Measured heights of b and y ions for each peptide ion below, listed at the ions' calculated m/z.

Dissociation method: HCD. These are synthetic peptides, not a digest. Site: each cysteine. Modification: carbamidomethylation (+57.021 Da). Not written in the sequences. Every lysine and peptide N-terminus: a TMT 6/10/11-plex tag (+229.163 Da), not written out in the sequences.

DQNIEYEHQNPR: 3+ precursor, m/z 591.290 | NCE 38
175.119 12 y1
272.172 32 y2
326.170 63 y5(2+)
345.197 15 b1
386.215 25 y3
390.691 6 y6(2+)
472.223 12 y7(2+)
473.256 38 b2
514.273 46 y4
536.744 3 y8(2+)
587.299 100 b3
593.286 1 y9(2+)
629.799 5 b8(2+)
651.332 42 y5
693.828 2 b9(2+)
700.383 22 b4
750.849 2 b10(2+)
780.375 18 y6
829.425 31 b5
943.438 23 y7
992.489 7 b6
1072.481 13 y8
1121.531 9 b7

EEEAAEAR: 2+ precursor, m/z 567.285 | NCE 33
175.119 72 y1
246.156 100 y2
359.213 9 b1
488.255 7 b2
517.273 9 y5
617.298 13 b3
646.315 5 y6
688.335 13 b4
759.372 22 b5
775.358 6 y7
888.415 79 b6
959.452 14 b7

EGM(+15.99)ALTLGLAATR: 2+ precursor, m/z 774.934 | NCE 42
175.119 100 y1
276.167 14 y2
347.204 15 y3
359.213 62 b1
416.234 40 b2
418.241 17 y4
531.325 6 y5
563.270 8 b3
588.346 20 y6
634.307 13 b4
701.430 29 y7
747.391 7 b5
802.478 18 y8
848.439 6 b6
915.562 15 y9
961.523 1 b7
986.599 35 y10
1018.544 8 b8